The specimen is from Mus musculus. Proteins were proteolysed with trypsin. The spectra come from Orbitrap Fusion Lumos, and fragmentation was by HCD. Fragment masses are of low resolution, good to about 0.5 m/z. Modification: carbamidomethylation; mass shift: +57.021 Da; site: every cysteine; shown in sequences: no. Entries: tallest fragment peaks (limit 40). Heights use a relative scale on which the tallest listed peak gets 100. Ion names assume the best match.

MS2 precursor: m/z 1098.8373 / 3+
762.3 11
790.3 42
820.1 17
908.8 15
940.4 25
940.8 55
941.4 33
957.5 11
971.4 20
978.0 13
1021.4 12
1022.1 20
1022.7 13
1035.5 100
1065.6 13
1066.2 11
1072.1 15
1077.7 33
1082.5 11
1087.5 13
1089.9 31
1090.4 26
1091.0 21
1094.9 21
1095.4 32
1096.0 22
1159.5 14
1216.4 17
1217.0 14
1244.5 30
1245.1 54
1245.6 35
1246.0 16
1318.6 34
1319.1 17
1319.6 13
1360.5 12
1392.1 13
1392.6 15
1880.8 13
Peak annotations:
762.3 y13(2+)
957.5 y16(2+)
1021.4 y17(2+)
1095.4 y18(2+)
1159.5 y19(2+)
1216.4 y20(2+)
1245.1 y21(2+)
1318.6 y22(2+)
1392.1 y23(2+)
820.1 y14(2+) or b13-H2O(2+)
Candidates, best first:
1. DSYM[+15.9949]M[+15.9949]FGNQFQCDDLIIRPLESQGIER - 0.90
Modifications: oxidation on M4 and oxidation on M5; Mass error: +3.3 ppm; Explained intensity: 23%; Backbone bonds with an ion: 9 of 26; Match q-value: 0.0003; Taxon: Mus musculus; Observed mass: 3293.490 Da